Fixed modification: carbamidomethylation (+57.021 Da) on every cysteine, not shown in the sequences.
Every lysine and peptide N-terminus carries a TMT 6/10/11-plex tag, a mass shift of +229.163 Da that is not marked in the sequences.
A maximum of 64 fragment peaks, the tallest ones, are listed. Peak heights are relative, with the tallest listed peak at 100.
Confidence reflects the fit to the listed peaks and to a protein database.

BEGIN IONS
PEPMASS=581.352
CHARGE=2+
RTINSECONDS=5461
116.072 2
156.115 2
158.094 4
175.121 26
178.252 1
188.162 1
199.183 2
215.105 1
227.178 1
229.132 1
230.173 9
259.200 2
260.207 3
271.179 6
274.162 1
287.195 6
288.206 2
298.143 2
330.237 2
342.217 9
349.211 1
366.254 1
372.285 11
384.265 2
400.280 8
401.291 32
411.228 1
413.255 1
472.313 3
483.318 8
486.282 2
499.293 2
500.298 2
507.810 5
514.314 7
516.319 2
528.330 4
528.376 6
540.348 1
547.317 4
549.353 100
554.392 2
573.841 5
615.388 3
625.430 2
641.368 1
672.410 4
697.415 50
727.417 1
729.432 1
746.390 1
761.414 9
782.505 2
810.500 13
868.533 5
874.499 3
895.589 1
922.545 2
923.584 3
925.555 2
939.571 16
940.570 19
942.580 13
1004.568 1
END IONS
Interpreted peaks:
ion	m/z
y1	175.121
y2	288.206
y3	401.291
y4	516.319
y5	615.388
b1	287.195
b2	400.280
b3	547.317
b5	761.414
b6	874.499
y1-NH3	158.094
y2-NH3	271.179
y3-NH3	384.265
y4-NH3	499.293
b3-CH4SO	483.318
b5-CH4SO	697.415
b6-CH4SO	810.500
b7-CH4SO	923.584
a1	259.200
a2	372.285
precursor-CH4SO^2	549.353
intact tag	230.173
Proposed sequence: GLM(+15.99)VDLLR, 99%
Mods: oxidation on M3
Formula: C48[13C]4H93N12[15N]O14S
Calculated monoisotopic mass: 1160.6790 Da
Explained intensity: 68%
Cleavages seen: 7 of 7
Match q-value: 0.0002
Protein: Methyl-accepting chemotaxis sensory transducer (Dhaf_4636, B8FXN6)
Taxon: Desulfitobacterium hafniense
Neutral mass: 1160.689 Da
Stretches of unproven order: none

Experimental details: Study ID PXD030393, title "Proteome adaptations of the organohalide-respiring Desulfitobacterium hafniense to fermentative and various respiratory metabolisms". Derived from Desulfitobacterium hafniense DCB-2. The sample: strain: DCB-2; material: cells; extract: OFF-Gel peptide fraction; fraction: 07. Enzymatic digestion was performed using trypsin. Instrument and fragmentation method: Orbitrap Fusion Lumos, HCD.